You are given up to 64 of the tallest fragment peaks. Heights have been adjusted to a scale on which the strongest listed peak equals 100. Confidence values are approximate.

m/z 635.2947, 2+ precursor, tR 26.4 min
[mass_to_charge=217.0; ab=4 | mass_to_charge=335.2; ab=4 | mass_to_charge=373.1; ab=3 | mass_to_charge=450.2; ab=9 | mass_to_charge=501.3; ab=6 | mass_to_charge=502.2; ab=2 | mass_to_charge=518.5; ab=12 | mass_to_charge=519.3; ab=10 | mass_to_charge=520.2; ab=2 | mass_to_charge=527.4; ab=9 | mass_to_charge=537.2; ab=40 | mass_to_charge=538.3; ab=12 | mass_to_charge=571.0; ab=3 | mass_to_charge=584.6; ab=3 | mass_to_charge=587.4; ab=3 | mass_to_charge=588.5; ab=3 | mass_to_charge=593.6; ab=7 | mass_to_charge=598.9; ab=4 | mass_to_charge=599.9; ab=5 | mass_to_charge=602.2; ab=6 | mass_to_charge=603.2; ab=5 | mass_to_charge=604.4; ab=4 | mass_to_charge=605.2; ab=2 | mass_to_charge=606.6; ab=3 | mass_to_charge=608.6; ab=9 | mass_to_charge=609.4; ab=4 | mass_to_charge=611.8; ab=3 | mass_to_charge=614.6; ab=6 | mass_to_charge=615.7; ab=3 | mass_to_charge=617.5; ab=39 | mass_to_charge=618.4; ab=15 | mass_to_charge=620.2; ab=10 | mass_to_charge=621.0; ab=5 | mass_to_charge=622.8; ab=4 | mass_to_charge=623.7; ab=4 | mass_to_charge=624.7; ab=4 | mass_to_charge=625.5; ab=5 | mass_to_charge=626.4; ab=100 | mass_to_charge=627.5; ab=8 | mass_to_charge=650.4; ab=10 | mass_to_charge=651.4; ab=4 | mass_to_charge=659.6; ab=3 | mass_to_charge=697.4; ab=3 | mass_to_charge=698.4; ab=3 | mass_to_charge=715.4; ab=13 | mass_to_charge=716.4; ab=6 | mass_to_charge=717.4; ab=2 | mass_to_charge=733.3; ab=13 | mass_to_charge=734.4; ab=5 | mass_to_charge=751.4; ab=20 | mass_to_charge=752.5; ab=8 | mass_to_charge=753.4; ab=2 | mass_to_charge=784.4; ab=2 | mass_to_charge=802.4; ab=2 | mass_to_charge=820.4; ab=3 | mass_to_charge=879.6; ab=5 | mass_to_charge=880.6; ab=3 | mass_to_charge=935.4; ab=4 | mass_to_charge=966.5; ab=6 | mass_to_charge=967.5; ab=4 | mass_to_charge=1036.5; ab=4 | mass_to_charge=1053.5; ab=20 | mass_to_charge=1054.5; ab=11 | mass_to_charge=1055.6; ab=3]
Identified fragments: {"335.2": "y3 +TSK", "450.2": "y4 +D", "537.2": "y5 +S", "650.4": "y6 +I", "751.4": "y7 +T", "879.6": "y8 +Q", "966.5": "y9 +S", "1053.5": "y10 +S", "527.4": "y10^2", "620.2": "b6", "733.3": "b7 +I", "820.4": "b8 +S", "935.4": "b9 +D", "373.1": "b4-18", "501.3": "b5-18", "715.4": "b7-18", "802.4": "b8-18", "626.4": "precursor-18^2", "538.3": "y5+i", "621.0": "b6+i", "651.4": "y6+i", "752.5": "y7+i", "880.6": "y8+i", "967.5": "y9+i", "1054.5": "y10+i"}
Proposed peptide: TDSSQTISDTSK (confidence 99%)
PTMs: none
Formula: C49H84N14O25
Bond coverage: 8 of 11
Order taken from the database: T1-D2, T10-K12

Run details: The study covers Streptococcus agalactiae FSL S3-026 and Streptococcus dysgalactiae subsp. equisimilis SK1249. Enzymatic digestion was performed using trypsin. Expect fragment mass errors of up to 0.5 m/z.